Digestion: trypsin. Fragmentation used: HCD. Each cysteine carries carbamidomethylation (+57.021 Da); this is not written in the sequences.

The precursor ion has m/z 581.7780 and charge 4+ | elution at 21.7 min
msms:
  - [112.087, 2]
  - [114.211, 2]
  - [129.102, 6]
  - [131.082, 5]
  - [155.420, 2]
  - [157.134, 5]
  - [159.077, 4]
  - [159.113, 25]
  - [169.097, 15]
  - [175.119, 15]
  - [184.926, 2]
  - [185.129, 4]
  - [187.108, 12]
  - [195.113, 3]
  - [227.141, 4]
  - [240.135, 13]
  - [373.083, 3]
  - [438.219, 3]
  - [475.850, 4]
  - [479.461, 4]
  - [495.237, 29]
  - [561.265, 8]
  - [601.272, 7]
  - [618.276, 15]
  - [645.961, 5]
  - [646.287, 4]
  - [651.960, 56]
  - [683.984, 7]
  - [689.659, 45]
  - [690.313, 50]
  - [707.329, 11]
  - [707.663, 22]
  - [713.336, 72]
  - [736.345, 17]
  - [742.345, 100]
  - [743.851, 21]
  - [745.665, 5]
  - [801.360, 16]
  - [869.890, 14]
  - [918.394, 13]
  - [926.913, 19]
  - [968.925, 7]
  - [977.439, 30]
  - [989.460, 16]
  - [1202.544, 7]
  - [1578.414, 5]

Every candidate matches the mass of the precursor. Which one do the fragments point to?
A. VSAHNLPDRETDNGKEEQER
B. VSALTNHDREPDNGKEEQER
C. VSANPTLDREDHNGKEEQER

Choose B, VSALTNHDREPDNGKEEQER.

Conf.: almost certain, 99%
Peak assignments: immonium R-17 (112.087) | internal SA-28 (131.082) | internal AL-28 (157.134) | internal SA (159.077) | a2 (159.113) | b2-18 (169.097) | y1 (175.119) | internal AL (185.129) | b2 (187.108) | b3-18 (240.135) | y7^2 (438.219) | y8^2 (495.237) | y4 (561.265) | y10^2 (601.272) | y15^3 (618.276) | y16^3 (651.960) | y17^3 (689.659) | y5 (690.313) | y18^3 (713.336) | y19^3 (742.345) | y12^2 (743.851) | y13^2 (801.360) | y14^2 (869.890) | y15-17^2 (918.394) | y15^2 (926.913) | y16-17^2 (968.925) | y16^2 (977.439) | y8 (989.460)